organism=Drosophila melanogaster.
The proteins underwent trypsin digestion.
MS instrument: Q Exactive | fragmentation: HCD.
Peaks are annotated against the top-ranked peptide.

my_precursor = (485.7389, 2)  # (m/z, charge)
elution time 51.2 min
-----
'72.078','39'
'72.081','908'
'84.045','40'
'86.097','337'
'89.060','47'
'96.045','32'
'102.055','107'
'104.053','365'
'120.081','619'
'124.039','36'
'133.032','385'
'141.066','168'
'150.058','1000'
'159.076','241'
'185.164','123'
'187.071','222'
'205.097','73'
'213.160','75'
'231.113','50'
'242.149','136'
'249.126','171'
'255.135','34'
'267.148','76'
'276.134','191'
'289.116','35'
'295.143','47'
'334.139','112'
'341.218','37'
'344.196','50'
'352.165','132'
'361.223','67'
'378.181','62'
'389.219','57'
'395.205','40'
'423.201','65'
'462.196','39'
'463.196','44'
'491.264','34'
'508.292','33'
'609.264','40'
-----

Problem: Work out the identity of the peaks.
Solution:
y1: 150.058
y2: 249.126
b2: 187.071
b3: 334.139
b6: 609.264
b4-H2O: 463.196
a2: 159.076
internal LV-CO: 185.164
internal FG: 205.097
internal LV: 213.160
internal GAL: 242.149
internal FF-CO: 267.148
internal FGA: 276.134
internal FF: 295.143
internal GALV: 341.218
internal FFG: 352.165
internal FGAL: 389.219
internal FFGA: 423.201
imm V: 72.081
imm E-H2O: 84.045
imm L/I: 86.097
imm E: 102.055
imm M: 104.053
imm F: 120.081

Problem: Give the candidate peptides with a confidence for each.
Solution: GEFFGALVM - confident